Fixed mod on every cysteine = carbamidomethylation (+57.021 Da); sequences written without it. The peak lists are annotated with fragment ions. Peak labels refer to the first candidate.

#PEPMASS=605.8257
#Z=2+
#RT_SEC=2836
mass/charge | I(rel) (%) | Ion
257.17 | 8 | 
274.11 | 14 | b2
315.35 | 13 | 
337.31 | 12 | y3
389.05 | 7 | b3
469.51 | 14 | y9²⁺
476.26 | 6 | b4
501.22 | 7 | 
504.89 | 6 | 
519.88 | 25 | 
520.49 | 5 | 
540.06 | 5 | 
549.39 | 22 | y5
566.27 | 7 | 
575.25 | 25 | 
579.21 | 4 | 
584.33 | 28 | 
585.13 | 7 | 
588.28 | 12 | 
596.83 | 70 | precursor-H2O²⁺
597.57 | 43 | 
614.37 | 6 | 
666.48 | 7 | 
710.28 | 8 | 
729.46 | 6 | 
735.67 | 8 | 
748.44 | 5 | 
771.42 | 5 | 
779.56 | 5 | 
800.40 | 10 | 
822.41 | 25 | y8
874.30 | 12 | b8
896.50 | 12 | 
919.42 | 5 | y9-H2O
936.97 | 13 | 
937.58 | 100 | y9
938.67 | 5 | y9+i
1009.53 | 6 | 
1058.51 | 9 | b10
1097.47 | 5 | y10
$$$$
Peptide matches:
#1 LCDSGELVAIK[Label:13C(6)] (confident)
Modifications: a heavy SILAC label on K11
Molecular formula: C45[13C]6H89N13O18S
Protein match: Glycogen synthase kinase-3 beta (Gsk3b, Q9WV60)
Species: Mus musculus
Neutral mass: 1209.637 Da
Residues the ladder does not order: G5-E6, L7-V8, A9-I10

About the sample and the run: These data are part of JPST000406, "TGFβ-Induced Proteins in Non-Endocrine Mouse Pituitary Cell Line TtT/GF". The sample comes from Mus musculus. Conditions of this sample: strain: TtT/GF; material: cultured cells; silac mix: vehicle (light) and SB431542 TGFβ receptor I inhibitor (heavy); fraction: fraction 2. Cleaved with trypsin. The experiment used LTQ Orbitrap as its mass spectrometer. The fragment scans are low resolution (about ±0.5 m/z).